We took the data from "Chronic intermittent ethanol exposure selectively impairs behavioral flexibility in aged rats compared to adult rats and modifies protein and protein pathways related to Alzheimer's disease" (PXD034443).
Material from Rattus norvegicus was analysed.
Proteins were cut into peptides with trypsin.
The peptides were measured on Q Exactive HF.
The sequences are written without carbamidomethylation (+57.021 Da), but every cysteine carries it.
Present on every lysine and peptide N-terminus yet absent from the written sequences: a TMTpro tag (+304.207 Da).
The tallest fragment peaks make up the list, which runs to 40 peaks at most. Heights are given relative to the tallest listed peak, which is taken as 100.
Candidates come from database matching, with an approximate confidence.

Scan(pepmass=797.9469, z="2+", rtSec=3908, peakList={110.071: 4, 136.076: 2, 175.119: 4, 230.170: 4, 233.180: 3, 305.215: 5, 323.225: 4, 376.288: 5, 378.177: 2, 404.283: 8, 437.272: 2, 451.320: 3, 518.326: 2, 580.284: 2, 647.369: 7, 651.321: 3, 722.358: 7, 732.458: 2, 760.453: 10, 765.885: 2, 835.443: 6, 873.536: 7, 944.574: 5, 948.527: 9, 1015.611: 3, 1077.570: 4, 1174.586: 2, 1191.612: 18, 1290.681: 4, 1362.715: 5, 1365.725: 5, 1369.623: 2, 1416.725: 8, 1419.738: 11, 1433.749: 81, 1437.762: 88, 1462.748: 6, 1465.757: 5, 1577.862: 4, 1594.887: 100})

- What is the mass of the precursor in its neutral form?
  Neutral mass = 2 × (m/z − 1.00728) = 1593.879 Da.

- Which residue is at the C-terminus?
  That is arginine (R).

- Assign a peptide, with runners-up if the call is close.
  VNELIAAGQYGR
Chance of being right: 99%

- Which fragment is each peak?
  175.12 -> y1 | 580.28 -> y5 | 651.32 -> y6 | 722.36 -> y7 | 835.44 -> y8 | 948.53 -> y9 | 1077.57 -> y10 | 1191.61 -> y11 | 404.28 -> b1 | 518.33 -> b2 | 647.37 -> b3 | 760.45 -> b4 | 873.54 -> b5 | 944.57 -> b6 | 1015.61 -> b7 | 378.18 -> y3-NH3 | 1174.59 -> y11-NH3 | 376.29 -> a1 | 732.46 -> a4 | 1594.89 -> precursor | 136.08 -> imm. Y | 305.22 -> intact tag

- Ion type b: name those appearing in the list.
  b1, b2, b3, b4, b5, b6 and b7.